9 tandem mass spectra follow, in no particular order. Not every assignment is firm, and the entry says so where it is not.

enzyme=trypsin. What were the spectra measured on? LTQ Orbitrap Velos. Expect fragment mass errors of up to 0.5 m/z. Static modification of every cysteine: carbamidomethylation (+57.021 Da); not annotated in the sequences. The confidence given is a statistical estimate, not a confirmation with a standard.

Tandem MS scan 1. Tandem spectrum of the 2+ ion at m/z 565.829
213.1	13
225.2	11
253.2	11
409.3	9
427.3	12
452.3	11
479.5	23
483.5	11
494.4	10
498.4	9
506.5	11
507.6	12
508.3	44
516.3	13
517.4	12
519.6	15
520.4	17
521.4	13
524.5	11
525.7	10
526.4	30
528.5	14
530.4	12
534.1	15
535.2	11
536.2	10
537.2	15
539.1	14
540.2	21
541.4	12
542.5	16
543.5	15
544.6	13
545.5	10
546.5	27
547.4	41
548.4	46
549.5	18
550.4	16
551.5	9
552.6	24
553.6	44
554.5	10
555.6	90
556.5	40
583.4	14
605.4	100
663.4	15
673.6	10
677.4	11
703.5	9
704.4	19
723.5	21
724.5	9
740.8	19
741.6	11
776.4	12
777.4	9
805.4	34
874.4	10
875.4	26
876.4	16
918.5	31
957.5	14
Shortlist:
1) (+26.02)-SVITVGPYLR, probability 80%
2) anything else, probability 20%
Assigned peaks: 213.1 = b2; 409.3 = b4-18; 427.3 = b4; 508.3 = b5-18; 526.4 = b5; 530.4 = y4-18; 548.4 = y4; 549.5 = y4 13C; 583.4 = b6; 605.4 = y5; 704.4 = y6; 805.4 = y7; 918.5 = y8

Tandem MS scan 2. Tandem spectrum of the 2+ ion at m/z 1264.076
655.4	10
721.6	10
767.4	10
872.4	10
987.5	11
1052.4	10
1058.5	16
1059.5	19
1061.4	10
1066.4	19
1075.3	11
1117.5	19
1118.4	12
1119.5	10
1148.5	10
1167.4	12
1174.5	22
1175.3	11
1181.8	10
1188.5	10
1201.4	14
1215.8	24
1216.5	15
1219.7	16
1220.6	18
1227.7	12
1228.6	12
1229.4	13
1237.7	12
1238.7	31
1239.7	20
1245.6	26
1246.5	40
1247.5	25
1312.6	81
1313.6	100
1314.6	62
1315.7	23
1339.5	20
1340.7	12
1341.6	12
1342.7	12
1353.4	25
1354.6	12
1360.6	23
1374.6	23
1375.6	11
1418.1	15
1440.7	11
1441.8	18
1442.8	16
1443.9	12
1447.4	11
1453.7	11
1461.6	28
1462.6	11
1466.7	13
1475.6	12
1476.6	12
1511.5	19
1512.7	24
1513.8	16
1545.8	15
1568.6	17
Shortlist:
1) ASDESELESLLDATAYE(+14.02)ALLEDE, probability 10%
2) ASDESELESLLDATAYEALLE(+14.02)DE, probability 10%
3) ASDESELESLLDATAYEALLEDE(+14.02), probability 10%
4) anything else, probability 70%
Assigned peaks (first sequence): 1061.4 = b10; 1066.4 = y9; 1167.4 = y10; 1174.5 = b11; 1175.3 = b11 13C; 1238.7 = y11; 1239.7 = y11 13C; 1353.4 = y12; 1354.6 = y12 13C; 1360.6 = b13; 1461.6 = b14; 1462.6 = b14 13C; 1466.7 = y13

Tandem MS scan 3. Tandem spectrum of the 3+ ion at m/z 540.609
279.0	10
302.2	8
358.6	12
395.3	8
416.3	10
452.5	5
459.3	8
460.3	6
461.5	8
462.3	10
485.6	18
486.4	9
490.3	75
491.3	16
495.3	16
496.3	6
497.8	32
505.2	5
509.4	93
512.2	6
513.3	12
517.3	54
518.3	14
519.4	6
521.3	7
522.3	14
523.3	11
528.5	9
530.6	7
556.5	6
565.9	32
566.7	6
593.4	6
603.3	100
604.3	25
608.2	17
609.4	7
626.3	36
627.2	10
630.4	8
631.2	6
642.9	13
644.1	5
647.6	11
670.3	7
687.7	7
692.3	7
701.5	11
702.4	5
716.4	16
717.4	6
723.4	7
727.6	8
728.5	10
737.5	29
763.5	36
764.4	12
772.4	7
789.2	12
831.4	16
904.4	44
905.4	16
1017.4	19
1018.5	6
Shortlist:
1) YYSVIYN(+0.98)LIDEVK, probability 99%
Formula: C77H114N14O24
Residues the ladder does not order: S3-V4, D10-V12
Assigned peaks: 302.2 = y5^2; 358.6 = y6^2; 395.3 = b6^2; 416.3 = y7^2; 490.3 = y4; 491.3 = y4 13C; 497.8 = y8^2; 509.4 = b8^2; 513.3 = b4; 565.9 = b9^2; 603.3 = y5; 604.3 = y5 13C; 608.2 = b5-18; 609.4 = b5-18 13C; 626.3 = b5; 627.2 = b5 13C; 647.6 = y11^2; 716.4 = y6; 717.4 = y6 13C; 728.5 = b12-18^2; 737.5 = b12^2; 789.2 = b6; 831.4 = y7; 904.4 = b7; 905.4 = b7 13C; 1017.4 = b8; 1018.5 = b8 13C

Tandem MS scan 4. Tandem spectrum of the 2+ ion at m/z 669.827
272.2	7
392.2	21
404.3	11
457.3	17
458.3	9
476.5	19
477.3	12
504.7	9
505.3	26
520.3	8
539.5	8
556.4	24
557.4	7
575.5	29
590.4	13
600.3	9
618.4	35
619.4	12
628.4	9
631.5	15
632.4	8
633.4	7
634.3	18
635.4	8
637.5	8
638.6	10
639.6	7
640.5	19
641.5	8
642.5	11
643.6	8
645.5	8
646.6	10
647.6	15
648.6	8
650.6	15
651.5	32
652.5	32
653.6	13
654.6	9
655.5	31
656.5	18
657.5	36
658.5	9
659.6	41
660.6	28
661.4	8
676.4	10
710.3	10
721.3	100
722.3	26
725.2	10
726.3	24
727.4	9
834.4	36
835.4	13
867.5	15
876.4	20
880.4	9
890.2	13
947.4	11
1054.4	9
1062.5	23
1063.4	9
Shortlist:
1) YLDLISNDE(+14.02)SR, probability 65%
2) YLDLISND(+14.02)ESR, probability 15%
3) anything else, probability 20%
Assigned peaks (first sequence): 392.2 = b3; 505.3 = b4; 520.3 = y4; 590.4 = a5; 600.3 = b5-18; 618.4 = b5; 619.4 = b5 13C; 634.3 = y5; 635.4 = y5 13C; 721.3 = y6; 722.3 = y6 13C; 834.4 = y7; 835.4 = y7 13C; 947.4 = y8; 1062.5 = y9; 1063.4 = y9 13C

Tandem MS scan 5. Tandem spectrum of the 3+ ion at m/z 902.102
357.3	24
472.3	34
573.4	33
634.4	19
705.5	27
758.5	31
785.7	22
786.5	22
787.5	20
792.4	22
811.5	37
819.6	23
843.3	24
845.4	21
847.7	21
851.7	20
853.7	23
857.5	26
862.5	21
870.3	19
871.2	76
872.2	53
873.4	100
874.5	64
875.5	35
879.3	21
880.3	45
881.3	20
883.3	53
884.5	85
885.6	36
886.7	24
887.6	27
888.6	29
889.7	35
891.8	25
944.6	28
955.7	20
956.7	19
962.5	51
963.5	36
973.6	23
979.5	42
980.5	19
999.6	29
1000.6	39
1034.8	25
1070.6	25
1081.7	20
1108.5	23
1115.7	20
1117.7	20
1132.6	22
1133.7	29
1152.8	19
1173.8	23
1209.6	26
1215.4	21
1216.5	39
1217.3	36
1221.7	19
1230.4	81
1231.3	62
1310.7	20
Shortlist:
1) SALQYASSVAGLMITTECM(+15.99)VTDLPK via the M+2 peak, probability 80%
2) SALQ(+0.98)YASSVAGLMITTECM(+15.99)VTDLPK via the M+1 peak, probability 20%
Assigned peaks (first sequence): 357.3 = y3; 472.3 = y4; 573.4 = y5; 634.4 = b6; 819.6 = y7; 862.5 = b17^2; 979.5 = y8; 980.5 = y8 13C; 1070.6 = y20^2; 1108.5 = y9; 1173.8 = b22^2; 1209.6 = y10; 1216.5 = y22^2; 1230.4 = b23^2; 1310.7 = y11

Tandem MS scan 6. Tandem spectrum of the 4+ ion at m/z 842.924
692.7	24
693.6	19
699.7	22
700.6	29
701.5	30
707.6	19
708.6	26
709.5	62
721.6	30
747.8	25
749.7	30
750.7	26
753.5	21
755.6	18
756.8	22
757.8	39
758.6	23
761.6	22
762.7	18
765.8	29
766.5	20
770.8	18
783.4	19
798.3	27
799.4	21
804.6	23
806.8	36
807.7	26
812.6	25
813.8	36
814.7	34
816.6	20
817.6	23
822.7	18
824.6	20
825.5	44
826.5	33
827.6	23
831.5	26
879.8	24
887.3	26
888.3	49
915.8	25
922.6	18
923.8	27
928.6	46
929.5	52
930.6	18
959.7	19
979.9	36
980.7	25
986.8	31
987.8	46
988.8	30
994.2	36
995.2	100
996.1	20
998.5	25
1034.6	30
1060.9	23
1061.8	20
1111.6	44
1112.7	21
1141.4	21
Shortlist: unassigned

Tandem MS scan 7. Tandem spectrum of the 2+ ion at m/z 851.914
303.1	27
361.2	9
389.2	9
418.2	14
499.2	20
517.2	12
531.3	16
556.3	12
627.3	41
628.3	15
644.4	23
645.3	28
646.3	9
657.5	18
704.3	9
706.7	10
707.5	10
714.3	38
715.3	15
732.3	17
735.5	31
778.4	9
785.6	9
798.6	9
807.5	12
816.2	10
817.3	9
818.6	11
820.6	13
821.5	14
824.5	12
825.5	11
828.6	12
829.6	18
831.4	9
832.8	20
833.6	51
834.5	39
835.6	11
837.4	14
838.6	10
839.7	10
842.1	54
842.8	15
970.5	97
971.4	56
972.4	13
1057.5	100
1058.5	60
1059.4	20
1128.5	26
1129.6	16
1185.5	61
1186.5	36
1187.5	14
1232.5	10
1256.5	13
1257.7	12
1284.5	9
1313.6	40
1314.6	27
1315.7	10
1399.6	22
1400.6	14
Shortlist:
1) MTGVGAGASPNDLLDQR via the M+1 peak, probability 99%
Formula: C69H116N22O26S
Residues the ladder does not order: M1-T2, G3-V4, P10-D12, Q16-R17
Assigned peaks: 303.1 = y2; 361.2 = a4; 389.2 = b4; 418.2 = y3; 499.2 = b6-18; 517.2 = b6; 531.3 = y4; 627.3 = b8-18 or y5-17; 644.4 = y5; 645.3 = b8; 646.3 = b8 13C; 657.5 = y13^2; 704.3 = a9; 714.3 = b9-18; 715.3 = b9-18 13C; 732.3 = b9; 735.5 = y15^2; 842.1 = parent-18^2; 970.5 = y8; 971.4 = y8 13C; 1057.5 = y9; 1128.5 = y10; 1129.6 = y10 13C; 1185.5 = y11; 1186.5 = y11 13C; 1256.5 = y12; 1257.7 = y12 13C; 1284.5 = b14; 1313.6 = y13; 1314.6 = y13 13C; 1399.6 = b15; 1400.6 = b15 13C

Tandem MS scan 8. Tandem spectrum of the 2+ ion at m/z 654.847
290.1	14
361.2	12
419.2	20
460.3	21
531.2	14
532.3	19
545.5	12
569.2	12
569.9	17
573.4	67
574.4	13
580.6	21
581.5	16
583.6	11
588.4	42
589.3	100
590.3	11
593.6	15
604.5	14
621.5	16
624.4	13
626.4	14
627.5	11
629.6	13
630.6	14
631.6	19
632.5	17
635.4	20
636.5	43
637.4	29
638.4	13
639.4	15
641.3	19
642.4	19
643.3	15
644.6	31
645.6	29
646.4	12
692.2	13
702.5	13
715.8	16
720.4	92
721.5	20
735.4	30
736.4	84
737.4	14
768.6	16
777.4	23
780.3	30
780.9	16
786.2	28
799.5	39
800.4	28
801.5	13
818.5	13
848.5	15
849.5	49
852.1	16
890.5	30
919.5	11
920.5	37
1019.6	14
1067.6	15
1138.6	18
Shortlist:
1) AVAFALFGLQ(+0.98)DR, probability 99%
Formula: C61H93N15O17
Residues the ladder does not order: A1-V2, D11-R12
Assigned peaks: 290.1 = y2; 361.2 = a4; 419.2 = y3; 460.3 = b5; 532.3 = y4; 569.9 = y10^2; 573.4 = b6; 574.4 = b6 13C; 589.3 = y5; 590.3 = y5 13C; 720.4 = b7; 721.5 = b7 13C; 736.4 = y6; 737.4 = y6 13C; 777.4 = b8; 849.5 = y7; 890.5 = b9; 920.5 = y8; 1019.6 = b10; 1067.6 = y9; 1138.6 = y10

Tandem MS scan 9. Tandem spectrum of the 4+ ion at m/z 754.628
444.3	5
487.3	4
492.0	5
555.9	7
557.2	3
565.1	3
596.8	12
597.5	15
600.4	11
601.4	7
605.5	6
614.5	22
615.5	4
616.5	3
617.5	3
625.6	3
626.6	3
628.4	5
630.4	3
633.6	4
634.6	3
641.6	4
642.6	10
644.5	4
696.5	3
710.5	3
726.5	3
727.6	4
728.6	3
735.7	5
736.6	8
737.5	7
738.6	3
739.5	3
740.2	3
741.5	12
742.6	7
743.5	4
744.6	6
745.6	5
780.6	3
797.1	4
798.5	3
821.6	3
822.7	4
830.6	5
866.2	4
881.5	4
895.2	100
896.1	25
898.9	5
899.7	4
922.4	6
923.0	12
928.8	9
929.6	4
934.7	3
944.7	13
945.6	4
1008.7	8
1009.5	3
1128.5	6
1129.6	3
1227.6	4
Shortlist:
1) TLAQDVLGTTQVPYGDE(+14.02)VFDFGKPFEK, probability 25%
2) TLAQDVLGTTQVPYGDEVFDFGKPFE(+14.02)K, probability 10%
3) anything else, probability 65%
Assigned peaks (first sequence): 600.4 = a6; 614.5 = b12^2; 628.4 = b6; 736.6 = y12^2; 741.5 = b7; 742.6 = b7 13C; 798.5 = b8; 895.2 = y15^2; 944.7 = y16^2; 1008.7 = y17^2; 1128.5 = b11; 1129.6 = b11 13C; 1227.6 = b12